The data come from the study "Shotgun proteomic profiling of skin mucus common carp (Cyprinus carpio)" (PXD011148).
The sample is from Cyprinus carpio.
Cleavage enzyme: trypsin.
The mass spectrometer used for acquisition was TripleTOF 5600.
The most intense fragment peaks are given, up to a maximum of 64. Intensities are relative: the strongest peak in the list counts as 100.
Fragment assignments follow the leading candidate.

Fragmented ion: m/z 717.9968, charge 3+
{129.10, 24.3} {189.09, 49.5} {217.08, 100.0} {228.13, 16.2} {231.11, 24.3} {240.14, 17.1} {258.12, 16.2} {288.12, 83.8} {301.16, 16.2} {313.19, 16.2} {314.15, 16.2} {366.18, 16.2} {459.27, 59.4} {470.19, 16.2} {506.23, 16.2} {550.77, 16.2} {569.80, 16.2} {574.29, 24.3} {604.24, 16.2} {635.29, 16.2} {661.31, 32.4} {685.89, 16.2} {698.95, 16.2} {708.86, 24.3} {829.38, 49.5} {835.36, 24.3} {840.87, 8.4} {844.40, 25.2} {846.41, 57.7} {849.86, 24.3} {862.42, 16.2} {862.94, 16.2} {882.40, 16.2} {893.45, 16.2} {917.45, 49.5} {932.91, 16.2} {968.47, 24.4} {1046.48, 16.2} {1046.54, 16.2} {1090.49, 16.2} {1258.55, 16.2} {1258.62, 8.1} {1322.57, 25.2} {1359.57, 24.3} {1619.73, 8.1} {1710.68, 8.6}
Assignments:
459.27  y(4)
574.29  y(5) +D
661.31  y(6) +S
846.41  y(8) +QG
917.45  y(9) +A
1046.48  y(10) +E
1322.57  y(12) +M[Oxidation]E
840.87  y(15)++ +EKT
968.47  y(18)++ +AIA
217.08  b(2) +SE
288.12  b(3) +A
829.38  y(8)-NH3
189.09  a(2)
Peptide call: SEAIAEKTM[Oxidation]EEAQGSDVQGR (very strong)
PTMs: oxidation on M9
Share of listed intensity explained: 50%
Bonds covered: 10 of 19
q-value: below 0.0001
Neutral mass: 2150.969 Da
Residues whose order the peaks leave open: S1-E2, I4-A5, E6-T8, M9-E10, Q13-G14, V17-R20